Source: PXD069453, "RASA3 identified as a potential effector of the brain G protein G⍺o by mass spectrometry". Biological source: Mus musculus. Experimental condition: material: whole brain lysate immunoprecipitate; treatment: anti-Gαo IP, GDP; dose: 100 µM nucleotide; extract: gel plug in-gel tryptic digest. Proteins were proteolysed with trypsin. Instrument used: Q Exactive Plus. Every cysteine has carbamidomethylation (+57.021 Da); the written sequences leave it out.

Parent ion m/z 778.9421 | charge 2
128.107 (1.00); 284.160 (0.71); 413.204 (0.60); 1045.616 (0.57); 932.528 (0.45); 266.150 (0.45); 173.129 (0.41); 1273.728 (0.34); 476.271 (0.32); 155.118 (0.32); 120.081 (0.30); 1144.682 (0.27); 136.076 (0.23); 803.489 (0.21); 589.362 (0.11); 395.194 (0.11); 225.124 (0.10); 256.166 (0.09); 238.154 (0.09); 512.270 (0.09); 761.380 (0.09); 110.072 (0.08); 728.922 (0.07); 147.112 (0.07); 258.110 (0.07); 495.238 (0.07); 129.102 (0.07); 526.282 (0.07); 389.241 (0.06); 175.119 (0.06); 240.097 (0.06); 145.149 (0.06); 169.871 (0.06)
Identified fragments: 128.11 -> a1, 129.10 -> y1-H2O, 147.11 -> y1, 240.10 -> QE-H2O internal, 256.17 -> a2, 258.11 -> QE internal, 266.15 -> b2-H2O, 284.16 -> b2, 389.24 -> y3, 395.19 -> b3-H2O, 413.20 -> b3, 476.27 -> y4, 495.24 -> b4-NH3, 512.27 -> b4, 589.36 -> y5, 803.49 -> y7, 932.53 -> y8, 1045.62 -> y9, 1144.68 -> y10, 1273.73 -> y11
First choice: [Acetyl]-LQEVIETLLSLEK [likely]
Observed mass: 1555.870 Da